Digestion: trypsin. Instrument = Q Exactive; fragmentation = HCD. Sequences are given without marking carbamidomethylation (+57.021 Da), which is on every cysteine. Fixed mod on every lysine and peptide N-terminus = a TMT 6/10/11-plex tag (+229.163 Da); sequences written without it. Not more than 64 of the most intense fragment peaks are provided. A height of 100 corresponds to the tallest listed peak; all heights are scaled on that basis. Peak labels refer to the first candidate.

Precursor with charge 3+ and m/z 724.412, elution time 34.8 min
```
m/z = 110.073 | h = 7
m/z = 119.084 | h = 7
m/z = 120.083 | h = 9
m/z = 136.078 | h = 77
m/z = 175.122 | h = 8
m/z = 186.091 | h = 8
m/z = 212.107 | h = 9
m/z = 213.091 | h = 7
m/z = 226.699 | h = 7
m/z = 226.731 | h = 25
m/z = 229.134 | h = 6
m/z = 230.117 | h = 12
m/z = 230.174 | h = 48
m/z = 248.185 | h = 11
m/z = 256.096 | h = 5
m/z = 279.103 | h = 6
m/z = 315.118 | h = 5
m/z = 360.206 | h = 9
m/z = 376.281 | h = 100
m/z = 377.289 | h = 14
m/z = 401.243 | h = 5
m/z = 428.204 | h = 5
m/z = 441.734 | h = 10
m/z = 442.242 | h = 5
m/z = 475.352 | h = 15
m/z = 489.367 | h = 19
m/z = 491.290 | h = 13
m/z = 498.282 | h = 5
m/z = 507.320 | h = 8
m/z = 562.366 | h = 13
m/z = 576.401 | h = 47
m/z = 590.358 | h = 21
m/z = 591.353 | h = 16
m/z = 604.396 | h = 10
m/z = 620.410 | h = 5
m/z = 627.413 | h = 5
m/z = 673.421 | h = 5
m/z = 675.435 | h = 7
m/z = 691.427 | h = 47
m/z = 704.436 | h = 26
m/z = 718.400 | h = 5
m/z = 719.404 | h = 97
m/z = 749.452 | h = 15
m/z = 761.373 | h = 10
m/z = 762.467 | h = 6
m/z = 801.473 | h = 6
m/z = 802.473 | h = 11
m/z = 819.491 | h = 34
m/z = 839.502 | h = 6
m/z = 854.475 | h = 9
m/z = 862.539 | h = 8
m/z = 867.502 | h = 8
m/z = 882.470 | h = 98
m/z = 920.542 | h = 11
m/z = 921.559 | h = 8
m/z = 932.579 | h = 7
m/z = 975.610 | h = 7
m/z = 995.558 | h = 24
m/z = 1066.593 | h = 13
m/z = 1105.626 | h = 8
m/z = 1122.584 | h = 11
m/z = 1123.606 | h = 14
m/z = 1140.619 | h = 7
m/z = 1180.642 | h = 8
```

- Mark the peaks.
  y1 +K (376.281), y2 +V (475.352), y3 +E (604.396), y4 +A (675.435), y5 +S (762.467), y6 +G (819.491), y7 +L (932.579), b3 +M(ox)TI (591.353), b4 +L (704.436), b5 +Y (867.502), y6-H2O (801.473), y6-NH3 (802.473), y6-H2O++ (401.243), y8-H2O++ (507.320), b8-H2O (1122.584), a5 (839.502), Y immonium (136.078), intact tag (230.174), y1 isotope (377.289)

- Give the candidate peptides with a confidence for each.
  M(ox)TILYDGTVLGSAEVK
Confidence: 99%
Further peaks fit a co-eluting peptide: FNVEYIAGGATQNSIK (3+), giving y2 (489.367), b2 (491.290), y3 (576.401), b3 (590.358), b4 (719.404), b5 (882.470), b6 (995.558), b7 (1066.593), b8 (1123.606), b9 (1180.642)